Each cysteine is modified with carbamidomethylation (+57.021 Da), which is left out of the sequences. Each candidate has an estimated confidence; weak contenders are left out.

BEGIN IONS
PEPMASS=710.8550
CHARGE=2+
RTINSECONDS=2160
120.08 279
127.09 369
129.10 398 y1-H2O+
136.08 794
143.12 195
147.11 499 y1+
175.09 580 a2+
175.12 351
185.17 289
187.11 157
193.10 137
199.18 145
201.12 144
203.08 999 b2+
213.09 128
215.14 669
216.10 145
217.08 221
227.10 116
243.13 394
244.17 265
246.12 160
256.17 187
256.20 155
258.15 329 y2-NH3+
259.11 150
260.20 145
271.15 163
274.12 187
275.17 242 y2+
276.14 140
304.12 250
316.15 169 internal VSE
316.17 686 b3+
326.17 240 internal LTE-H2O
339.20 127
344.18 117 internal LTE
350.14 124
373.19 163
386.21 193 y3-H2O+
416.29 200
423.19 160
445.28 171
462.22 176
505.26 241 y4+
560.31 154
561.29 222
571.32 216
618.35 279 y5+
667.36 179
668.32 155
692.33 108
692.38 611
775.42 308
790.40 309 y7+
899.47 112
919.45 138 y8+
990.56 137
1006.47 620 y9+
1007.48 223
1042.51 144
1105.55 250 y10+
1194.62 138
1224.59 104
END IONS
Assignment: AMLVSEGDLTEQK
Estimated confidence: 0.99
Modifications: none | Calculated mass: 1419.6915 Da | Mass error: +2.7 ppm | Matched intensity: 38% | Species: Homo sapiens | Stretches of unproven order: A1-M2, G7-D8, T10-E11

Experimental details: The sample originates from Homo sapiens. Recorded for this sample: clinical group: histologically normal; time: adult; material: monocytes; extract: basic reversed-phase peptide fractionation; method: basic reversed-phase fractionation, LTQ Orbitrap Elite; fraction: 21. The technique used to fragment the peptides was HCD.